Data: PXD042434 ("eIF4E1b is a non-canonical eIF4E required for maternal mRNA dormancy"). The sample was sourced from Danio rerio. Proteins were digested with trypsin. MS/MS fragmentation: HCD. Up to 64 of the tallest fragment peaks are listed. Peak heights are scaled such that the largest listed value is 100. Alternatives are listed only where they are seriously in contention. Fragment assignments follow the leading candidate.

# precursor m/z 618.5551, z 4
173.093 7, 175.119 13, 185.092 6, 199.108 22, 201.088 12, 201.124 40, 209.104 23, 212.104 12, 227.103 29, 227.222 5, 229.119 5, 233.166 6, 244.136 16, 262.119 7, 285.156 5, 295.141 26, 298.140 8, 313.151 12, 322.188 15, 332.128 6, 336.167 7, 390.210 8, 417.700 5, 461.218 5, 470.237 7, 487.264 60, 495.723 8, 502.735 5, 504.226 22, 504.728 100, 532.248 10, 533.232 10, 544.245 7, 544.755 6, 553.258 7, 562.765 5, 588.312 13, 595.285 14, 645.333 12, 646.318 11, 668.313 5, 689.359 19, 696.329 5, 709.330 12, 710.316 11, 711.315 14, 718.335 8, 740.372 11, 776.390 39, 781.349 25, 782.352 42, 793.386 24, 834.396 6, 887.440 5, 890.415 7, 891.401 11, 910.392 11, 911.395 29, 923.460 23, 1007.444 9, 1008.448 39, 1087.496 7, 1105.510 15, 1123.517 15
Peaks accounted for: 175.119 y1 | 390.210 y4 | 487.264 y5 | 244.136 y5++ | 588.312 y6 | 689.359 y7 | 776.390 y8 | 923.460 y9 | 209.104 b2 | 322.188 b3 | 336.167 b6++ | 834.396 b7 | 417.700 b7++ | 461.218 b8++ | 1123.517 b10 | 718.335 b14++ | 470.237 y5-NH3 | 502.735 b9-H2O++ | 1105.510 b10-H2O | 553.258 b10-H2O++ | 709.330 b14-H2O++ | 212.104 int. PGG | 313.151 int. TPGG
Potential peptides:
1. AHLPHDYSTTPGGTLFSTTPGGTR (prob. 99%)
PTMs: none
Molecular formula: C108H163N31O36
Share of listed intensity explained: 35%
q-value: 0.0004
Protein match: Eukaryotic translation initiation factor 4E-binding protein 1 (eif4ebp1, Q6PFS8)
Organism: Danio rerio
Termini: one end was not made by the enzyme